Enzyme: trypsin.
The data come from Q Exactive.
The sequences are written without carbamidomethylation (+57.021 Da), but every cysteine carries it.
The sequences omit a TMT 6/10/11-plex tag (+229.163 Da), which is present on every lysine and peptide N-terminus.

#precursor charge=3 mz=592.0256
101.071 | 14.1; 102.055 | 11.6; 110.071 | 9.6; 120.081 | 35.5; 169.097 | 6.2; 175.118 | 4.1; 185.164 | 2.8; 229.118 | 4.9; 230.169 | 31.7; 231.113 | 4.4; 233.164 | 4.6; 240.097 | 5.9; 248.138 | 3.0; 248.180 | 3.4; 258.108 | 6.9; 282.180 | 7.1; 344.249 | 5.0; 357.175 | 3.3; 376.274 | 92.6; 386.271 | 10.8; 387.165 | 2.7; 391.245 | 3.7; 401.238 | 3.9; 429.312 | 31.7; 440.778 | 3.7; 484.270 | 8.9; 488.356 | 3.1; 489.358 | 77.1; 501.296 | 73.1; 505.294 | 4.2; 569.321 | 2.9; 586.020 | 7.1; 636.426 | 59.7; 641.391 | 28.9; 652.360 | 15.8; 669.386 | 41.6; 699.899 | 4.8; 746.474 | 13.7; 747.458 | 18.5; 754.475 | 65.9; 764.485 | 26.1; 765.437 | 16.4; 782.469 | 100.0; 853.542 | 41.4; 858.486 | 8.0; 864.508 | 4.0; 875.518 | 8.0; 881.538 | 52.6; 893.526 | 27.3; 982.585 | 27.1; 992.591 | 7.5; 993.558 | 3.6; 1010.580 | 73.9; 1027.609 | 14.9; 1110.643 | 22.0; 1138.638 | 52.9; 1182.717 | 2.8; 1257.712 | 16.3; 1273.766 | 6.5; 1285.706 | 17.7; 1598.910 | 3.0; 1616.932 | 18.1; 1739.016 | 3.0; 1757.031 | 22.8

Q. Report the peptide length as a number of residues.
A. Residue count: 11.

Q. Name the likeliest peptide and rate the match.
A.
* RDPALVEQFLK (high, 99%)

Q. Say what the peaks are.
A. {"782.469": "b5", "376.274": "y1", "489.358": "y2", "1010.580": "b7", "501.296": "b2", "754.475": "a5", "636.426": "y3", "1138.638": "b8", "881.538": "b6", "669.386": "b4", "853.542": "a6", "120.081": "immonium F", "230.169": "tag ion", "641.391": "a4", "893.526": "y5", "982.585": "a7", "764.485": "y4", "1110.643": "a8", "747.458": "y4-17", "1285.706": "b9", "765.437": "b5-17", "1257.712": "a9", "652.360": "b4-17", "101.071": "immonium Q", "746.474": "y4-18", "102.055": "immonium E", "386.271": "b1", "484.270": "b2-17", "875.518": "y5-18", "992.591": "y6", "282.180": "int. PAL", "586.020": "precursor-18(3+)", "258.108": "int. EQ", "1273.766": "y9", "169.097": "int. PA", "240.097": "int. EQ-18", "229.118": "int. VE", "699.899": "b10(2+)", "864.508": "b6-17", "993.558": "b7-17", "357.175": "int. VEQ"}

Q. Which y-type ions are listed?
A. y1, y2, y3, y4, y5, y6 and y9.